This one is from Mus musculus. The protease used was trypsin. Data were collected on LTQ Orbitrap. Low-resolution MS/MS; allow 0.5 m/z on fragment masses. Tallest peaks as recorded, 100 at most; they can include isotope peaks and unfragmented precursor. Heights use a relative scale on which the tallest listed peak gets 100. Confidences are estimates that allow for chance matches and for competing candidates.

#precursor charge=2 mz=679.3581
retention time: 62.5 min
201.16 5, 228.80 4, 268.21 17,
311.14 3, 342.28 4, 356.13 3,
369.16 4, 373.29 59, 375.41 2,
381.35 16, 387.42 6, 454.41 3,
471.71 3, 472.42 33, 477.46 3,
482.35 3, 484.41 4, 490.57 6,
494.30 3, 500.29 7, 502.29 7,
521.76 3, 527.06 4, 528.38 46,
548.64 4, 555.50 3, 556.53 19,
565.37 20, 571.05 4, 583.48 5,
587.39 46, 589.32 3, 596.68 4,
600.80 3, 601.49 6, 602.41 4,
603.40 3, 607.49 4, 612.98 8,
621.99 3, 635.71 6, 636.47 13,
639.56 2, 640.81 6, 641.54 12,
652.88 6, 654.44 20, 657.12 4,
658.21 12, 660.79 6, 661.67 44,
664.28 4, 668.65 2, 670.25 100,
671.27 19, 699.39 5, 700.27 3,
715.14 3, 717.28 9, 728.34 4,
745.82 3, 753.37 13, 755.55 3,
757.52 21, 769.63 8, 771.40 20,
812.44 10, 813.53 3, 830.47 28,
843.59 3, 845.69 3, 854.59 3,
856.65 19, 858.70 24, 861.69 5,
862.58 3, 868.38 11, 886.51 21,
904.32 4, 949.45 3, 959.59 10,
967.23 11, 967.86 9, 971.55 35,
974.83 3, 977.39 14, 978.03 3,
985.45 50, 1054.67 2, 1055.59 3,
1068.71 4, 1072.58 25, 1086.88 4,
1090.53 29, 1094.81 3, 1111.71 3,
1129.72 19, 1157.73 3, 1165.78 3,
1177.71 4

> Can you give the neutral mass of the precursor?
Using (m/z − 1.00728) × 2, the mass is 1356.702 Da.

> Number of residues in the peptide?
12 residues in total.

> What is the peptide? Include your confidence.
DLGTDSQIFISR(+6.02)
Chance of being right: 99%
Competing matches: none

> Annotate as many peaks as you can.
201.16 a(2) | 268.21 y(2) or b(3)-H2O | 369.16 b(4)-H2O | 381.35 y(3) | 502.29 b(5) | 528.38 y(4) | 556.53 y(10)-H2O(2+) | 565.37 y(10)(2+) | 589.32 b(6) | 641.54 y(5) | 670.25 prec-H2O(2+) | 699.39 b(7)-H2O | 717.28 b(7) | 769.63 y(6) | 812.44 b(8)-H2O | 830.47 b(8) | 856.65 y(7) | 971.55 y(8) | 977.39 b(9) | 1054.67 y(9)-H2O | 1055.59 y(9)-NH3 | 1072.58 y(9) or b(10)-H2O | 1090.53 b(10) | 1111.71 y(10)-H2O | 1129.72 y(10) | 1177.71 b(11)

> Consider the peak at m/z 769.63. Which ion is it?
m/z 769.63, ion y(6), the last 6 residues (QIFISR), charge 1+.